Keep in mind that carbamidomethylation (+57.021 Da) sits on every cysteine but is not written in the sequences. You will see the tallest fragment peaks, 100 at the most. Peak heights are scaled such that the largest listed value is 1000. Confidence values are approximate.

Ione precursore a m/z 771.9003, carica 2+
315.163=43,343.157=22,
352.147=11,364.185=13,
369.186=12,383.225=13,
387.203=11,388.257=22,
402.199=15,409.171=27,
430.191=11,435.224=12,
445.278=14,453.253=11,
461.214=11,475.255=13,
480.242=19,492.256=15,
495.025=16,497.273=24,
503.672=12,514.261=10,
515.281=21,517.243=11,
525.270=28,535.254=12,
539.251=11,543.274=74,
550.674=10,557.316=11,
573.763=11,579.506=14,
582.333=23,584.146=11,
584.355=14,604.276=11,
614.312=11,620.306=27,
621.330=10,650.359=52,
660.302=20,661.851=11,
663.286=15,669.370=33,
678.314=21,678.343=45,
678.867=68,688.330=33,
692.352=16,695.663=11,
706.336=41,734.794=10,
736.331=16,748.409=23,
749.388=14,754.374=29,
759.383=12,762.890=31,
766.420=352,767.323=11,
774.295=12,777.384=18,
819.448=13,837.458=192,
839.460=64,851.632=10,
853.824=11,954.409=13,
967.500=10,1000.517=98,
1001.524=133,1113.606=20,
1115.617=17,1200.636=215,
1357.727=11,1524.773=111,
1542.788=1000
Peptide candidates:
1. GEGVSLYAPSHGLQK, 0.99
Modified residues: none
Formula: C68H107N19O22
Precursor error: +1.5 ppm
Share of listed intensity explained: 74%
Bonds covered: 11 of 14
Measured neutral mass: 1541.786 Da
Labelled peaks: 388.257 [y3], 445.278 [y4], 582.333 [y5], 669.370 [y6], 766.420 [y7], 837.458 [y8], 1000.517 [y9], 1113.606 [y10], 557.316 [y10^2+], 1200.636 [y11], 650.359 [y12^2+], 678.867 [y13^2+], 343.157 [b4], 430.191 [b5], 543.274 [b6], 706.336 [b7], 777.384 [b8], 748.409 [y7-18], 749.388 [y7-17], 819.448 [y8-18], 492.256 [y9-17^2+], 525.270 [b6-18], 688.330 [b7-18], 315.163 [a4], 402.199 [a5], 515.281 [a6], 678.343 [a7], 762.890 [p-18^2+], 1542.788 [p], 364.185 [int(SLY)], 435.224 [int(SLYA)]

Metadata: Digested with trypsin. The instrument in this experiment was timsTOF Pro.